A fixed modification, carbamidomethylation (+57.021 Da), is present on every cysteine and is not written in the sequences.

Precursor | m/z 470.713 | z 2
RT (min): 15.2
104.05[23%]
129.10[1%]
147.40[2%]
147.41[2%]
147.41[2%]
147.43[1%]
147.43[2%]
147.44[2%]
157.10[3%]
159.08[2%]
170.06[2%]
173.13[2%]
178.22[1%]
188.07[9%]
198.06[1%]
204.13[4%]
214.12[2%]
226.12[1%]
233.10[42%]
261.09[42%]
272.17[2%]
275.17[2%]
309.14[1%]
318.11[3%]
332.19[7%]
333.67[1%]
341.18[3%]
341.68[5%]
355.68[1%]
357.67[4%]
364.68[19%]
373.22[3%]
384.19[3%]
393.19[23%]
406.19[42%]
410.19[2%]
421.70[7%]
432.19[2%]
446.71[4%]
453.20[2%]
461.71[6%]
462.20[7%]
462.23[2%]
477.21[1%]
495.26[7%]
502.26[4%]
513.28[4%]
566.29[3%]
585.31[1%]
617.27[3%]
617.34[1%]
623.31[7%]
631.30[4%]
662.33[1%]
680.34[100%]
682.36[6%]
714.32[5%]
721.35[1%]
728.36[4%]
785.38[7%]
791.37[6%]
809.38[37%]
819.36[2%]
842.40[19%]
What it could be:
* MEGGAYGAGK - 0.99
Modifications: none
Molecular formula: C39H61N11O14S
Order taken from the database: G9-K10
What each peak is: 104.05 [imm(M)], 129.10 [y1-H2O], 204.13 [y2], 233.10 [a2], 261.09 [b2], 275.17 [y3], 318.11 [b3], 332.19 [y4], 461.71 [prec-H2O++], 462.20 [prec-NH3++], 495.26 [y5], 566.29 [y6], 623.31 [y7], 680.34 [y8], 791.37 [y9-H2O], 809.38 [y9]

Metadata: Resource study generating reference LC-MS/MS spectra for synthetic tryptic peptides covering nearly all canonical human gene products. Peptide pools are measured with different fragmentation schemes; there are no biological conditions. Recorded for this sample: run type: standard. Which fragmentation method? HCD. Origin: chemical peptide synthesis.